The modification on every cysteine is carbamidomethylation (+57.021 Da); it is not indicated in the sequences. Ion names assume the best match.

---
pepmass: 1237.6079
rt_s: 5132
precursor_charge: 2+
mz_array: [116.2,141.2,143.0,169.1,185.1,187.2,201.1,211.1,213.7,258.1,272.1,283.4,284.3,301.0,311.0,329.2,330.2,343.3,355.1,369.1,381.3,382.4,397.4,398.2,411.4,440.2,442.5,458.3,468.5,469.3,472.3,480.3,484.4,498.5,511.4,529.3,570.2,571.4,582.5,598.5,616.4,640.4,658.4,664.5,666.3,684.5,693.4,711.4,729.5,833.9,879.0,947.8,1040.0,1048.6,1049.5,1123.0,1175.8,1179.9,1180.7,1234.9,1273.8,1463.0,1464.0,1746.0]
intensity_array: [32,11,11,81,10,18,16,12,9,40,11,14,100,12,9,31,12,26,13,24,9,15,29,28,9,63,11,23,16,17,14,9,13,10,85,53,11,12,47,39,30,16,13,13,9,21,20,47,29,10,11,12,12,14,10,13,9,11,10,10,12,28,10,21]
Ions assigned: 116.2 y1 +P, 284.3 y3 +PA, 397.4 y4 +L, 1175.8 y11, 1746.0 y17, 258.1 b3 +ADA, 329.2 b4 +A, 529.3 b6 +AE, 616.4 b7 +S, 729.5 b8 +L, 382.4 b5-H2O, 511.4 b6-H2O, 711.4 b8-H2O, 169.1 b2-H2O or y2-H2O, 187.2 b2 or y2
Candidate: ADAAAESLPSTDAVLDGQHVELPAP
Match probability: 90%
Chemical formula: C106H168N28O40
Error: +1.6 ppm
Bonds covered: 9 of 24
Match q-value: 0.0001
Taxon: Methylorubrum extorquens

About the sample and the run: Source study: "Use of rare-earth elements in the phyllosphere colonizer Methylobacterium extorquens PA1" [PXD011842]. Sample origin: Methylorubrum extorquens PA1. Sample conditions: strain: PA1; material: bacterial cells. The peptides come from proteins digested with trypsin. Tandem mass spectra were obtained on Orbitrap Fusion by means of HCD fragmentation. Fragment masses are of low resolution, good to about 0.5 m/z.